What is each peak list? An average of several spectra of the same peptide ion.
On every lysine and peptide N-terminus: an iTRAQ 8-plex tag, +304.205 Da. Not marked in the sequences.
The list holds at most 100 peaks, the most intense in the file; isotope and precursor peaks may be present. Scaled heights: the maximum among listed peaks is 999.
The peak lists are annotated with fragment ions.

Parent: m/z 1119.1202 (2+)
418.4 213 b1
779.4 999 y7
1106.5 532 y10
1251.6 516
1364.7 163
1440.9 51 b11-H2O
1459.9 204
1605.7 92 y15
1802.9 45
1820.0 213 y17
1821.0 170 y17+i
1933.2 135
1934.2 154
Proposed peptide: LITELIGSPDDSSLGFLR
Conf.: high, 90%
Modified residues: only the fixed ones
Cleavages seen: 4 of 17

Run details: The material is from Arabidopsis thaliana. Ions fragmented via CID. Low-resolution MS/MS; allow 0.5 m/z on fragment masses.